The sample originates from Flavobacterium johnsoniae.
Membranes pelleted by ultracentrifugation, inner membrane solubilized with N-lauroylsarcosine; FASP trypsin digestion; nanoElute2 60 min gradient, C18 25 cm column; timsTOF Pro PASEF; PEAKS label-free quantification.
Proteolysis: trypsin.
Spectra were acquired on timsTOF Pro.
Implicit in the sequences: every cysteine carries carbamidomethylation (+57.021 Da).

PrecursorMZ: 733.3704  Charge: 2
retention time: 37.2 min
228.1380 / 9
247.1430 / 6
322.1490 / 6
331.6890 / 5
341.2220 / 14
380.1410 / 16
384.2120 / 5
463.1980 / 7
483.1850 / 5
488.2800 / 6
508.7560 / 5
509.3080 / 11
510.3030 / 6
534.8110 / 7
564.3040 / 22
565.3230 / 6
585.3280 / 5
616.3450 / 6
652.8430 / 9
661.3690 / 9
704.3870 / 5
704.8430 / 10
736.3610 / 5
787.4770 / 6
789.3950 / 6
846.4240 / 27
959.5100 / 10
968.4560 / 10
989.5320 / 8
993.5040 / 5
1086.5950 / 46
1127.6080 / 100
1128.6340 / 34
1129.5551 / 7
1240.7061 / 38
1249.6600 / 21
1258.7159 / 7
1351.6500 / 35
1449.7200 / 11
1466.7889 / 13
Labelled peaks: 661.3690 y6 | 989.5320 y10 | 1086.5950 y11 +P | 1249.6600 y12 +Y | 380.1410 b3 +TDY
Peptide candidates:
- TDYPGTGIGLAICK: probable, 90%
Chemical formula: C64H104N16O21S
Calculated mass: 1464.7283 Da
Precursor error: -1.4 ppm
Cleavages seen: 4 of 13
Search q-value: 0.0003
Order taken from the database: T1-D2, G5-I8, G9-K14